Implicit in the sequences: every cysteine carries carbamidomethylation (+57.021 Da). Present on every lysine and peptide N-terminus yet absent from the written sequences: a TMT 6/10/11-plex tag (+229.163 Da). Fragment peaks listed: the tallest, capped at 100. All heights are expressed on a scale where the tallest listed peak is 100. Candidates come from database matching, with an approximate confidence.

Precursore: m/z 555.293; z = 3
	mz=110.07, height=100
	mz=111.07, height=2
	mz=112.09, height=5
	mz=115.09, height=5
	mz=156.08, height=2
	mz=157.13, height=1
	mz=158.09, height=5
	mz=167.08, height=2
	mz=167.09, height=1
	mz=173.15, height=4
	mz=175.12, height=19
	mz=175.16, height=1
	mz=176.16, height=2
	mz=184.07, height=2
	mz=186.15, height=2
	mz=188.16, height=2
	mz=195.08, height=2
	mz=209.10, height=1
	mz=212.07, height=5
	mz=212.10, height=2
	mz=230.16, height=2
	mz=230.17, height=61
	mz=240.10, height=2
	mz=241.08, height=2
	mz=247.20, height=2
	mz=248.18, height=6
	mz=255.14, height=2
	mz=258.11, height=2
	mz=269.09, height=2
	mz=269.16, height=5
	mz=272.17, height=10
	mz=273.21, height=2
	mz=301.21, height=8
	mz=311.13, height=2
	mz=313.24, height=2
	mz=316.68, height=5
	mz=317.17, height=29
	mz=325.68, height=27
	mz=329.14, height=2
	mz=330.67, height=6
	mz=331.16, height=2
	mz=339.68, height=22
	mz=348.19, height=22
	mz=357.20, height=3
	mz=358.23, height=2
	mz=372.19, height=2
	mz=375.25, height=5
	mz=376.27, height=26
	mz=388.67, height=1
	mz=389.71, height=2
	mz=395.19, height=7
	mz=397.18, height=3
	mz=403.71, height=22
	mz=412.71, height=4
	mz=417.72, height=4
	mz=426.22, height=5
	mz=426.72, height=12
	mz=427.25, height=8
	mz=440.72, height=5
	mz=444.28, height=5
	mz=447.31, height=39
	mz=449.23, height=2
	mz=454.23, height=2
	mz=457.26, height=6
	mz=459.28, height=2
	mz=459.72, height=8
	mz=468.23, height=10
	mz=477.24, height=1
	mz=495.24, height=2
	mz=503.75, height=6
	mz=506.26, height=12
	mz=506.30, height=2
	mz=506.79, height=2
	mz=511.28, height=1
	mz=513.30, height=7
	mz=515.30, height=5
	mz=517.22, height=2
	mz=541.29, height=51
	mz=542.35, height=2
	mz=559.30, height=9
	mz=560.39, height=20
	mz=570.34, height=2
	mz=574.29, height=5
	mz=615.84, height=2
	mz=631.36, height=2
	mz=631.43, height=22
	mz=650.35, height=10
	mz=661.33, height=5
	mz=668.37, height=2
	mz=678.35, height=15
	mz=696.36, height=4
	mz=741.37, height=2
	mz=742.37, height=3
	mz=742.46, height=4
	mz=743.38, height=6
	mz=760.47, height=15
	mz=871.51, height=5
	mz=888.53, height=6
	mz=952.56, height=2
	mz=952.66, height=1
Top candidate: AGS(+79.97)NHQEALAK
Posterior probability: 0.99
Formula: C62[13C]8H117N18[15N]2O24P
Cleavages seen: 9 of 10
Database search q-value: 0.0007
From protein: Voltage-gated Ca2+ channel, alpha subunit (CHLRE_17g720600v5, A0A2K3CQ96)
Protein positions: 1988-1998
Species: Chlamydomonas reinhardtii
Precursor neutral mass: 1662.857 Da
Stretches of unproven order: S3-N4
What each peak is: 110.07 is H immonium, 230.17 is cleaved tag, 240.10 is QE-H2O internal, 258.11 is QE internal, 273.21 is a1+, 301.21 is b1+, 311.13 is QEA-H2O internal, 329.14 is QEA internal, 339.68 is b5-H3PO4++, 358.23 is b2+, 376.27 is y1+, 388.67 is b5++, 403.71 is b6-H3PO4++, 427.25 is b3-H3PO4+, 447.31 is y2+, 468.23 is b7-H3PO4++, 503.75 is b8-H3PO4++, 513.30 is y7++, 517.22 is b7++, 541.29 is b4-H3PO4+, 560.39 is y3+, 631.43 is y4+, 678.35 is b5-H3PO4+, 742.46 is y5-H2O+, 760.47 is y5+, 871.51 is y6-NH3+, 888.53 is y6+

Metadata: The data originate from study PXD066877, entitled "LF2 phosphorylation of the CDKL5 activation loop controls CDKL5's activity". Sample organism: Chlamydomonas reinhardtii. The study asks how the kinase CDKL5 (LF5) is activated by LF2 and how its loss changes cilia in Chlamydomonas. Purified flagella from wild type and lf5 mutant cells, along with CDKL5 mutant and rescued strains, were compared by TMT-labelled proteomics and phosphoproteomics. Each run holds a TMT mix of several strains. Sample conditions: method: TMT 6-plex, Q Exactive Plus. The peptides come from proteins digested with trypsin. Which fragmentation method? HCD.